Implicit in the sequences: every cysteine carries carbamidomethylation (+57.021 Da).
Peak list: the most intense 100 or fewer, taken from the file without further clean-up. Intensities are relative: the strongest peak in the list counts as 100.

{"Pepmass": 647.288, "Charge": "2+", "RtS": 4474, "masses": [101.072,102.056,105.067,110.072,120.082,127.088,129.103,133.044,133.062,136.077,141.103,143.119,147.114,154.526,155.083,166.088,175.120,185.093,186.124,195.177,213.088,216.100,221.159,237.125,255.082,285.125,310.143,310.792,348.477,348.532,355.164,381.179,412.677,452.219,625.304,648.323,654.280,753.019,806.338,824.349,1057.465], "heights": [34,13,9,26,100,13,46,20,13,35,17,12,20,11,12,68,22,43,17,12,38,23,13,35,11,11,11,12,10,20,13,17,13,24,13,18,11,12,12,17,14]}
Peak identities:
166.088 → y1+ +F
237.125 → y2+ +A
213.088 → b2+ +DP
310.143 → b3+ +P
381.179 → b4+ +A
452.219 → b5+ +A
654.280 → b7+ +DS
1057.465 → b11+
824.349 → b9-H2O+
185.093 → a2+
216.100 → internal SQ
355.164 → internal PAAD
101.072 → Q immonium
120.082 → F immonium
Candidate: DPPAADSTSSQAF
ID confidence: confident
PTMs: none | Monoisotopic mass: 1292.5521 Da | Share of listed intensity explained: 50% | Bonds covered: 7 of 12 | Protein: Gag protein (Q6YIY0) | Protein positions: 201-213 | Organism: Mus musculus | Precursor neutral mass: 1292.561 Da | Termini: one end was not made by the enzyme

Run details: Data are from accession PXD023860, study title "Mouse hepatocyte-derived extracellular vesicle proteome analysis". The sample is from Mus musculus. Sample details: strain: AML12; material: extracellular vesicles from hepatocyte conditioned medium; genotype: wild type; medium: serum-free medium; time: 48 h conditioning; extract: ultracentrifugation EV pellet. The sample was digested using trypsin. Acquisition instrument: Q Exactive.